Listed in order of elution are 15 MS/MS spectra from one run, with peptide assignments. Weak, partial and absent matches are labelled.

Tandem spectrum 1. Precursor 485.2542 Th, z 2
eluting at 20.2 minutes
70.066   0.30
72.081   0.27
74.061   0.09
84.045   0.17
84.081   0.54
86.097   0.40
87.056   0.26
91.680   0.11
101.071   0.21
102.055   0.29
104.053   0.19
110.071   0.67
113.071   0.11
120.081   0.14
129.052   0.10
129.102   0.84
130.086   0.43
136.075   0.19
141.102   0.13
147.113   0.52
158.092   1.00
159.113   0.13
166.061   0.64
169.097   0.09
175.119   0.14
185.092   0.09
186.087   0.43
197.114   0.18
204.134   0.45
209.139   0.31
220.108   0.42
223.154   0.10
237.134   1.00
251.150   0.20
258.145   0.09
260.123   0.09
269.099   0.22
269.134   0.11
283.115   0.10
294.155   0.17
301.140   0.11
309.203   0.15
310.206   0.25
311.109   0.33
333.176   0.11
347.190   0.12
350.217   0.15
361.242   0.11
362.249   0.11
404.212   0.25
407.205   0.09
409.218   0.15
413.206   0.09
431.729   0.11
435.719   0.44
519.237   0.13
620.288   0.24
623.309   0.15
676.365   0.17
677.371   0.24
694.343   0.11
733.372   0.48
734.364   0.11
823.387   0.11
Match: VHLTD[+57.0215]AEK
Reliability: strong
PTMs: carbamidomethylation on D5
Neutral mass: 968.494 Da
Annotation: {"147.113": "y1", "347.190": "y3", "519.237": "y4", "260.123": "y4(2+)", "620.288": "y5", "733.372": "y6", "435.719": "y7(2+)", "237.134": "b2", "350.217": "b3", "623.309": "b5", "694.343": "b6", "823.387": "b7", "129.102": "y1-H2O", "130.086": "y1-NH3", "258.145": "y2-H2O", "209.139": "a2", "72.081": "immonium V", "74.061": "immonium T", "84.045": "immonium E-H2O", "84.081": "immonium K-NH3", "86.097": "immonium L/I", "102.055": "immonium E", "110.071": "immonium H"}

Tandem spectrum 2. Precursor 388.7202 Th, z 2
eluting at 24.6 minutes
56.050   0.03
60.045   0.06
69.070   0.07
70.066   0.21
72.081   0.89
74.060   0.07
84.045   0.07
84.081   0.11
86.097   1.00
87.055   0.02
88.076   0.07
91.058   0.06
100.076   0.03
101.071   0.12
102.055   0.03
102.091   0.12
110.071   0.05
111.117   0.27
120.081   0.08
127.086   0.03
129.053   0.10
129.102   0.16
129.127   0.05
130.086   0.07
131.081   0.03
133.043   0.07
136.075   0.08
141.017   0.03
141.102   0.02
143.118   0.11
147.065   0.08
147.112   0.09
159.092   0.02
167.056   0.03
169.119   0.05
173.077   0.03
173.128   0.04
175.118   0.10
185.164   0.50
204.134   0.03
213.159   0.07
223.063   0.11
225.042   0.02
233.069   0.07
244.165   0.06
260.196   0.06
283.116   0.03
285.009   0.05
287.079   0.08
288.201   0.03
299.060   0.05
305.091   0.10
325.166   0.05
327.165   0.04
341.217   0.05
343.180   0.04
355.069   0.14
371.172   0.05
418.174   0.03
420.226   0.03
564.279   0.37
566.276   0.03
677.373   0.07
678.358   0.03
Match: VIGSC[+57.0215]IK
Reliability: very weak
Alternative assignments: VLSC[+57.0215]GLK (very weak)
Another sequence also explains some of the peaks.
Neutral mass: 775.426 Da
Annotation for the first candidate: {"147.112": "y1", "260.196": "y2", "420.226": "y3", "564.279": "y5", "213.159": "b2", "129.102": "y1-H2O", "130.086": "y1-NH3", "185.164": "a2", "287.079": "int(GSC[+57.0215]-H2O)", "305.091": "int(GSC[+57.0215])", "418.174": "int(IGSC[+57.0215])", "60.045": "immonium S", "72.081": "immonium V", "84.081": "immonium K-NH3", "86.097": "immonium L/I", "133.043": "immonium C(cam)"}

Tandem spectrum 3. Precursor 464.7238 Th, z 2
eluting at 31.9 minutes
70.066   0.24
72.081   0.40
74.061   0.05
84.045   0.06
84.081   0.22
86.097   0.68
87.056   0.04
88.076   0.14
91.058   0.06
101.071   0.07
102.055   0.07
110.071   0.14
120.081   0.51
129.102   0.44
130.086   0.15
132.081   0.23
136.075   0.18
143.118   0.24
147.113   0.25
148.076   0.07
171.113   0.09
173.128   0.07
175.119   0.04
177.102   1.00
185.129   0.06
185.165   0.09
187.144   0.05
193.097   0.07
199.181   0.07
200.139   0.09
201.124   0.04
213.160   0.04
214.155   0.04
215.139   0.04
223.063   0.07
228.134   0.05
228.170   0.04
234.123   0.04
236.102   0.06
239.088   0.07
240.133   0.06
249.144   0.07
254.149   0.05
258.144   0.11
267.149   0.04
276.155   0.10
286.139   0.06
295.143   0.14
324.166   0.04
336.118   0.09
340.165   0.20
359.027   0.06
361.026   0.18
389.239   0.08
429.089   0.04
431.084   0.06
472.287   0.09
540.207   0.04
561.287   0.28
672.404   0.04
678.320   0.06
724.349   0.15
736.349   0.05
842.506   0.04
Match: [+57.0215]-FYGDLEK
Reliability: moderate
Neutral mass: 927.433 Da
Annotation: {"147.113": "y1", "276.155": "y2", "389.239": "y3", "561.287": "y5", "724.349": "y6", "540.207": "b4", "129.102": "y1-H2O", "130.086": "y1-NH3", "258.144": "y2-H2O", "177.102": "a1", "340.165": "a2", "286.139": "int(GDL)", "336.118": "int(YGD)", "84.045": "immonium E-H2O", "84.081": "immonium K-NH3", "86.097": "immonium L/I", "102.055": "immonium E", "120.081": "immonium F", "136.075": "immonium Y"}

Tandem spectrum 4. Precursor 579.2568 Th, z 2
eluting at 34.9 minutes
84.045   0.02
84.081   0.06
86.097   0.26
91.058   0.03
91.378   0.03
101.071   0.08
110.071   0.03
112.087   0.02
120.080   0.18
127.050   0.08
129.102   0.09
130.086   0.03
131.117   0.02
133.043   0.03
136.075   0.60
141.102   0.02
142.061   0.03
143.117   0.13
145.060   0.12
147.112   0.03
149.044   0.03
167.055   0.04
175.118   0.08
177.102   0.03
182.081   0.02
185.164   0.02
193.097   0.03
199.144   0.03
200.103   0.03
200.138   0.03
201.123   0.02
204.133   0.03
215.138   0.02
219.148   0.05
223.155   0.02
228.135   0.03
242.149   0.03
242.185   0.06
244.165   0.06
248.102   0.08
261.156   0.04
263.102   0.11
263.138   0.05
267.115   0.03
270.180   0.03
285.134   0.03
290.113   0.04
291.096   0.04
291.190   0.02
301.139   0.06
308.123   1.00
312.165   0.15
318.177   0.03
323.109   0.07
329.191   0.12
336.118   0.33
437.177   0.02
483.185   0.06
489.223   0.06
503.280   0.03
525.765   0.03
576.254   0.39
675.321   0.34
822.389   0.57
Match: [+57.0215]-DYFVSC[+57.0215]PGR
Reliability: weak
Alternative assignments: D[+57.0215]YFVSC[+57.0215]PGR (very weak)
The doubt is over which residue is modified.
Neutral mass: 1156.499 Da
Annotation for the first candidate: {"175.118": "y1", "329.191": "y3", "489.223": "y4", "576.254": "y5", "675.321": "y6", "822.389": "y7", "336.118": "b2", "483.185": "b3", "312.165": "y3-NH3", "145.060": "a1", "308.123": "a2", "112.087": "immonium R-NH3", "120.080": "immonium F", "133.043": "immonium C(cam)", "136.075": "immonium Y"}

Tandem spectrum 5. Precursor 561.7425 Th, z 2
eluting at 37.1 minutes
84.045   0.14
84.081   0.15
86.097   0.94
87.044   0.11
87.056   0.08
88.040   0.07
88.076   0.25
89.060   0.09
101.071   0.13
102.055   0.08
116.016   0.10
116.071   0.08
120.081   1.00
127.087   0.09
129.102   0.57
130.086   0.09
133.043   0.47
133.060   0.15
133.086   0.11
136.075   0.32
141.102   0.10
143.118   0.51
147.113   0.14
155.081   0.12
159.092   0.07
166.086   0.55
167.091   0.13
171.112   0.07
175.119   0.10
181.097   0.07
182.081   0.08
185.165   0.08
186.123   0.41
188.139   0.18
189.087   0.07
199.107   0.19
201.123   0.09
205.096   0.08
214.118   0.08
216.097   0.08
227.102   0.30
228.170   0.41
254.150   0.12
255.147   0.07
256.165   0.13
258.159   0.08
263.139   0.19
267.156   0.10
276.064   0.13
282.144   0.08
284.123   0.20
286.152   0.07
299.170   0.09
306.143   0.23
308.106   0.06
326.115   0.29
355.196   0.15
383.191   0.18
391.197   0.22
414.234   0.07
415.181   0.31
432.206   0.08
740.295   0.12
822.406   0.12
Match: VGPEPTTDC[+57.0215]F
Reliability: moderate
Neutral mass: 1121.470 Da
Annotation: {"166.086": "y1", "326.115": "y2", "740.295": "y6", "254.150": "b3", "383.191": "b4", "308.106": "y2-H2O", "129.102": "a2", "355.196": "a4", "284.123": "int(GPE)", "415.181": "int(PTTD)", "84.045": "immonium E-H2O", "88.040": "immonium D", "102.055": "immonium E", "120.081": "immonium F", "133.043": "immonium C(cam)", "167.091": "y1 13C"}

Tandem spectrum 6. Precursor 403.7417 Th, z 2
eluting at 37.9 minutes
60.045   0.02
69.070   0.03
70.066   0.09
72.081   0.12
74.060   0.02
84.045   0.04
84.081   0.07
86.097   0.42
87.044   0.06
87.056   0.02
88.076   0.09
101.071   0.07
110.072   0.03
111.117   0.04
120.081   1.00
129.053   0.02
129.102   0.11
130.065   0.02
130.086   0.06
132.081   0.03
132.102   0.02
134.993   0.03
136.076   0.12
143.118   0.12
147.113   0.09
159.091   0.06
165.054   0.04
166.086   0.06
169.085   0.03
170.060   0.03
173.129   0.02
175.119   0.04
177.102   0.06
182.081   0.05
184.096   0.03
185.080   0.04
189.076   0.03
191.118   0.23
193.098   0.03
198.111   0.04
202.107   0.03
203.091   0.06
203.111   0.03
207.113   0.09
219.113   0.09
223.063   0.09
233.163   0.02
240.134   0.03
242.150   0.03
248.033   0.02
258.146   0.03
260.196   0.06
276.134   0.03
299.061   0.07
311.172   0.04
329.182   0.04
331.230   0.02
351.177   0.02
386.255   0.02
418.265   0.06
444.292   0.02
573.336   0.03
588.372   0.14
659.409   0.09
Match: FAGISALK
Reliability: very strong
PTMs: none
Neutral mass: 805.469 Da
Annotation: {"147.113": "y1", "260.196": "y2", "331.230": "y3", "418.265": "y4", "588.372": "y6", "659.409": "y7", "219.113": "b2", "276.134": "b3", "129.102": "y1-H2O", "130.086": "y1-NH3", "191.118": "a2", "240.134": "int(GIS-H2O)", "242.150": "int(AGI)", "258.146": "int(GIS)", "329.182": "int(AGIS)", "60.045": "immonium S", "84.081": "immonium K-NH3", "86.097": "immonium L/I", "120.081": "immonium F"}

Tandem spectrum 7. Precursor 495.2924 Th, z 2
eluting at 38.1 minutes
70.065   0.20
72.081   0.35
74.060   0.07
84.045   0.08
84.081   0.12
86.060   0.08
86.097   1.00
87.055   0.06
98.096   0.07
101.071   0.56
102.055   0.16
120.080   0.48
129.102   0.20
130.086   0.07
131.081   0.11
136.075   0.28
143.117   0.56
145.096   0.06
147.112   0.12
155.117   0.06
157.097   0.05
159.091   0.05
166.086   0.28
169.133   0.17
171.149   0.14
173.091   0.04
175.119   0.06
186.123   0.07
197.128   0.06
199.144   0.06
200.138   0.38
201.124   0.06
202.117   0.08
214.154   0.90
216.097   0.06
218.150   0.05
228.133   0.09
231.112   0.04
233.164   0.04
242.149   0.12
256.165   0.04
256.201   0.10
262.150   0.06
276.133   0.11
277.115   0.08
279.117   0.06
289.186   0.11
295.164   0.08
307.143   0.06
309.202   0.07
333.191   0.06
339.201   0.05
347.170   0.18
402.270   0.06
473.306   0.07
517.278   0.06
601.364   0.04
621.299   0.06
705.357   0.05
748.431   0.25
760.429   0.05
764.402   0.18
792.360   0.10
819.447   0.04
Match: [+57.0215]-AIFQAIAAK
Reliability: moderate
Neutral mass: 988.570 Da
Annotation: {"147.112": "y1", "218.150": "y2", "289.186": "y3", "402.270": "y4", "473.306": "y5", "601.364": "y6", "748.431": "y7", "242.149": "b2", "517.278": "b4", "129.102": "y1-H2O", "130.086": "y1-NH3", "200.138": "y2-H2O", "201.124": "y2-NH3", "101.071": "a1", "214.154": "a2", "256.165": "int(AIA)", "276.133": "int(FQ)", "347.170": "int(FQA)", "84.045": "immonium Q-NH3", "84.081": "immonium K-NH3", "86.097": "immonium L/I", "120.080": "immonium F"}

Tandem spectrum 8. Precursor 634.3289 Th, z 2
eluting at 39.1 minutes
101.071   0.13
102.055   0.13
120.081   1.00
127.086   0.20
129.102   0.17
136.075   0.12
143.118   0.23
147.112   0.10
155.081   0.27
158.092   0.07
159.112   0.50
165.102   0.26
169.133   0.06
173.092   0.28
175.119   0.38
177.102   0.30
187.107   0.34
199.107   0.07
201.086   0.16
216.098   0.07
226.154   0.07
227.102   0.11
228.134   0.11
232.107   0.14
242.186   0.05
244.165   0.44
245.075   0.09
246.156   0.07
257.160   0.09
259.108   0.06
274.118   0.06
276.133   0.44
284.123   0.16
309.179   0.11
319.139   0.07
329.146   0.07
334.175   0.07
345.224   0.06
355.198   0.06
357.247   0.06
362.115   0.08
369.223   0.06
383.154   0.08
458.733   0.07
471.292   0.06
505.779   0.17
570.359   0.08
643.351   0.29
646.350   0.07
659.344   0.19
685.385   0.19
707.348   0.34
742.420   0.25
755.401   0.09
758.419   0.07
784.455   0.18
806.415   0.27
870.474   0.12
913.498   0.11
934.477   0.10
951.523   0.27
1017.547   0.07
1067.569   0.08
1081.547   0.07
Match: AEGPEVDVNLPK
Reliability: strong
PTMs: none
Neutral mass: 1266.643 Da
Annotation: {"147.112": "y1", "244.165": "y2", "357.247": "y3", "471.292": "y4", "570.359": "y5", "685.385": "y6", "784.455": "y7", "913.498": "y8", "505.779": "y9(2+)", "1067.569": "y10", "201.086": "b2", "129.102": "y1-H2O", "226.154": "y2-H2O", "173.092": "a2", "102.055": "immonium E"}

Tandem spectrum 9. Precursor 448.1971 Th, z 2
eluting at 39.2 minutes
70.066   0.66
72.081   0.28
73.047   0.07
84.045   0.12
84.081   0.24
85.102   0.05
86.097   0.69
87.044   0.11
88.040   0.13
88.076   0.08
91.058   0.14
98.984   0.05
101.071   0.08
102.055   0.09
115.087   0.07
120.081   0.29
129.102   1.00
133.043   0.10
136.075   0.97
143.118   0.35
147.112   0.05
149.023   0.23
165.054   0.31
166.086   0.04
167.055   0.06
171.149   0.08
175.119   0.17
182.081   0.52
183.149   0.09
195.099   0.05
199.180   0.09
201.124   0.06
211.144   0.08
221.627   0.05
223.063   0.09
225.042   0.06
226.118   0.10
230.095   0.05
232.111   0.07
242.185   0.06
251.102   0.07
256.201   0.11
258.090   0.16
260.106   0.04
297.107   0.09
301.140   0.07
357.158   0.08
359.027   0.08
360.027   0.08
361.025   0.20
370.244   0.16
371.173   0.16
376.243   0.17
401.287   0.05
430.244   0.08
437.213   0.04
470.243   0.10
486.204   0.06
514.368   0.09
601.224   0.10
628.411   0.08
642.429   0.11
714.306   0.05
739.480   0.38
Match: LPC[+57.0215]VEDY
Reliability: weak
Neutral mass: 894.380 Da
Annotation: {"182.081": "y1", "297.107": "y2", "211.144": "b2", "371.173": "b3", "470.243": "b4", "714.306": "b6", "183.149": "a2", "357.158": "int(PC[+57.0215]V)", "486.204": "int(PC[+57.0215]VE)", "601.224": "int(PC[+57.0215]VED)", "70.066": "immonium P", "72.081": "immonium V", "84.045": "immonium E-H2O", "86.097": "immonium L/I", "88.040": "immonium D", "102.055": "immonium E", "133.043": "immonium C(cam)", "136.075": "immonium Y"}

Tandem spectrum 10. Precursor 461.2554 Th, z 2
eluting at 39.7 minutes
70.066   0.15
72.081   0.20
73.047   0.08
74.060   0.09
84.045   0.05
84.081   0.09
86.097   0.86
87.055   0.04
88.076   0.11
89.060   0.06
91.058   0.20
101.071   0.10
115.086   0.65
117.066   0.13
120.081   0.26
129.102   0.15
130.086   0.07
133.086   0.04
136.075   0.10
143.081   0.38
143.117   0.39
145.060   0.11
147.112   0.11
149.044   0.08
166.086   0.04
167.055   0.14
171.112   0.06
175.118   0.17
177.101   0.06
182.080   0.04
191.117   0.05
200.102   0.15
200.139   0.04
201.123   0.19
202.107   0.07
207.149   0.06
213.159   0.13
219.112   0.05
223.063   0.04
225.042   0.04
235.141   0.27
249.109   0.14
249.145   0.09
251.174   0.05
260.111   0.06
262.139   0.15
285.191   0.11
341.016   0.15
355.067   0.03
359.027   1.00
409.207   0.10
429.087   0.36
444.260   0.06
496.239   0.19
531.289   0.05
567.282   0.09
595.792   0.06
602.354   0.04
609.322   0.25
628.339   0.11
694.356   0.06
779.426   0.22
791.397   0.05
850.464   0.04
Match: AAGILSFDK
Reliability: very strong
PTMs: none
Neutral mass: 920.496 Da
Annotation: {"147.112": "y1", "262.139": "y2", "409.207": "y3", "496.239": "y4", "609.322": "y5", "779.426": "y7", "850.464": "y8", "143.081": "b2", "200.102": "b3", "129.102": "y1-H2O", "130.086": "y1-NH3", "115.086": "a2", "84.081": "immonium K-NH3", "86.097": "immonium L/I", "120.081": "immonium F"}

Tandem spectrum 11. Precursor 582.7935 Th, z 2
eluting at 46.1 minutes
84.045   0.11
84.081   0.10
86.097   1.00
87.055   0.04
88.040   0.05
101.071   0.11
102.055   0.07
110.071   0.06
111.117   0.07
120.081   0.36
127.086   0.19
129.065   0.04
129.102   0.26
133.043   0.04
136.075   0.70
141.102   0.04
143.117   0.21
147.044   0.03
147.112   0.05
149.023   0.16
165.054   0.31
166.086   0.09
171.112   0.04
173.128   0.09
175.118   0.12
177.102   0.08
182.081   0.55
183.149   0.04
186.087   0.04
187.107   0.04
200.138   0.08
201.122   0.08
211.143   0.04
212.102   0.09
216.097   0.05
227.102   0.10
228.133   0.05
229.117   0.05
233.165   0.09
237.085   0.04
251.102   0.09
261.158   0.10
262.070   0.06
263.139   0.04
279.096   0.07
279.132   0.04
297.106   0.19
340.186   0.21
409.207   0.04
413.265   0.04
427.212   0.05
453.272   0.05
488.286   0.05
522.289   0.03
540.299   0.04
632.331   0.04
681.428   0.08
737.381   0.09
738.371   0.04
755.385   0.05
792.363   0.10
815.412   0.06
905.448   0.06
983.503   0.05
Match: IPELSQSLDY
Reliability: very strong
PTMs: none
Neutral mass: 1163.572 Da
Annotation: {"182.081": "y1", "297.106": "y2", "211.143": "b2", "340.186": "b3", "453.272": "b4", "540.299": "b5", "755.385": "b7", "983.503": "b9", "279.096": "y2-H2O", "522.289": "b5-H2O", "737.381": "b7-H2O", "738.371": "b7-NH3", "183.149": "a2", "173.128": "int(LS-CO)", "201.122": "int(LS)", "216.097": "int(SQ)", "227.102": "int(PE)", "229.117": "int(LD)", "84.045": "immonium E-H2O", "86.097": "immonium L/I", "88.040": "immonium D", "101.071": "immonium Q", "102.055": "immonium E", "136.075": "immonium Y"}

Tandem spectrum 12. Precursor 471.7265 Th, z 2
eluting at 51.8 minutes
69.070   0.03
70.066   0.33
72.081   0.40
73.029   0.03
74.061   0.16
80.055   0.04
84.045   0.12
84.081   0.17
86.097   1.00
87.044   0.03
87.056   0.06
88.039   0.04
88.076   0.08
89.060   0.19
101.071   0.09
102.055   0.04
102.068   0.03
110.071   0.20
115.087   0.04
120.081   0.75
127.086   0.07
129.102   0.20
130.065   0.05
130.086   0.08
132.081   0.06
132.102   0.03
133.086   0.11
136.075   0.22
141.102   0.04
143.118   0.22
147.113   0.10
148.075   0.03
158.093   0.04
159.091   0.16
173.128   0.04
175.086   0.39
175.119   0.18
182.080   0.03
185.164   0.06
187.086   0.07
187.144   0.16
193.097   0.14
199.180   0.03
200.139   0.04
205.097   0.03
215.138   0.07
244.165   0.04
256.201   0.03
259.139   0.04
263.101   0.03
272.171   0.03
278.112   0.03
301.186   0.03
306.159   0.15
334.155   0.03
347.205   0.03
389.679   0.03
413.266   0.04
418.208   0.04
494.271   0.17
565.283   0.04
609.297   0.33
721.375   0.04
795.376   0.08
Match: FWDFATR
Reliability: very strong
PTMs: none
Neutral mass: 941.438 Da
Annotation: {"175.119": "y1", "347.205": "y3", "494.271": "y4", "609.297": "y5", "795.376": "y6", "334.155": "b2", "158.093": "y1-NH3", "259.139": "y2-NH3", "389.679": "y6-NH3(2+)", "306.159": "a2", "74.061": "immonium T", "88.039": "immonium D", "120.081": "immonium F", "159.091": "immonium W"}

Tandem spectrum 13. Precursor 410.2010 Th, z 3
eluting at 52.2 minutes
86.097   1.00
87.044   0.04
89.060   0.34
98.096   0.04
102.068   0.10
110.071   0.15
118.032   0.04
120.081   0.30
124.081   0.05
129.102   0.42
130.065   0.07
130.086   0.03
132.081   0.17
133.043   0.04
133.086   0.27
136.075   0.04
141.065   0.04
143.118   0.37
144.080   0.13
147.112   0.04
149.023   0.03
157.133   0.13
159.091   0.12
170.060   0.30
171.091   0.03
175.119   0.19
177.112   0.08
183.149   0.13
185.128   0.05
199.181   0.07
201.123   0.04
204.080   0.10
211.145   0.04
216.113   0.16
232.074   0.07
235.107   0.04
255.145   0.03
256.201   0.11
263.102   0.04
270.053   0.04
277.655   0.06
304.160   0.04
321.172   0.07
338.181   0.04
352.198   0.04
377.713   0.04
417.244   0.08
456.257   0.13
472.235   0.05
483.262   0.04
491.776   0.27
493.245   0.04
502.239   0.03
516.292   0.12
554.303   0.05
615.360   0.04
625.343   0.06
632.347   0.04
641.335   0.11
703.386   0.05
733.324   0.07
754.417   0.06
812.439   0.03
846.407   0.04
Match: unassigned
Neutral mass: 1227.581 Da

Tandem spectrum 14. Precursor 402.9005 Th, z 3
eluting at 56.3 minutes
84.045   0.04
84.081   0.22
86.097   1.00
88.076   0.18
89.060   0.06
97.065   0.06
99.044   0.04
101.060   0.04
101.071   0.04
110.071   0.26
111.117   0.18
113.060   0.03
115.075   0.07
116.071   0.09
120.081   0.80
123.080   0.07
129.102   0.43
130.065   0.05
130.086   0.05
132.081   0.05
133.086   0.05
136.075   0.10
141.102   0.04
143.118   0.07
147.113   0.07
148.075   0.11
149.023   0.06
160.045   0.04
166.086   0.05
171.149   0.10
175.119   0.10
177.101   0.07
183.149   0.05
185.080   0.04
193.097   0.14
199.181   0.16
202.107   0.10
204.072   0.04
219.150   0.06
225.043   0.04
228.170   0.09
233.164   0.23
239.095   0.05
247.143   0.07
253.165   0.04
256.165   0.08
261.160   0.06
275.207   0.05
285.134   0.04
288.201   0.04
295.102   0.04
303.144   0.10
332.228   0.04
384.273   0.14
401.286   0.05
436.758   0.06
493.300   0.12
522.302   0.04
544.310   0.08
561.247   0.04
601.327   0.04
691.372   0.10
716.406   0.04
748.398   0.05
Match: [+57.0215]-VVFIFGPDKK
Reliability: moderate
Alternative assignments: VVFIFGPD[+57.0215]KK (very weak)
The doubt is over which residue is modified.
Neutral mass: 1205.680 Da
Annotation for the first candidate: {"147.113": "y1", "275.207": "y2", "544.310": "y5", "691.372": "y6", "256.165": "b2", "130.086": "y1-NH3", "129.102": "a1", "228.170": "a2", "84.081": "immonium K-NH3", "86.097": "immonium L/I", "120.081": "immonium F"}

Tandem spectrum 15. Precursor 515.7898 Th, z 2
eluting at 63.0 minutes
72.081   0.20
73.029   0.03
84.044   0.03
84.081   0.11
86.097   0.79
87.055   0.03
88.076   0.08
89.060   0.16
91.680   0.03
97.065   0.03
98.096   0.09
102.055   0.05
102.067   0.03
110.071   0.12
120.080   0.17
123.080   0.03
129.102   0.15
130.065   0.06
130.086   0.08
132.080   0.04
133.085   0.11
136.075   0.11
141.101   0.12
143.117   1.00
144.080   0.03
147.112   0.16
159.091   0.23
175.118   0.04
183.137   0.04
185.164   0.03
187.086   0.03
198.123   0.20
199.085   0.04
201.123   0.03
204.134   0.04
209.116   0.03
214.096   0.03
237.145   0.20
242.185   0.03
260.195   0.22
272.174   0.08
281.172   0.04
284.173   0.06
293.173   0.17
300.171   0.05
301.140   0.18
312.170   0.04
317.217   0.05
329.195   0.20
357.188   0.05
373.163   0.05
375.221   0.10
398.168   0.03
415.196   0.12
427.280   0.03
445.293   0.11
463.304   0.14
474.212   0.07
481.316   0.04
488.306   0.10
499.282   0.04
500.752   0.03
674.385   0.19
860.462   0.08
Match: none found
Neutral mass: 1029.565 Da

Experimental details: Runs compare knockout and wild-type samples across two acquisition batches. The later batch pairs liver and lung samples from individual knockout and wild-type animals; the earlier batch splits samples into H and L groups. Experimental condition: genotype: wild type; material: lung. The protease used was trypsin. How were the ions fragmented? By HCD.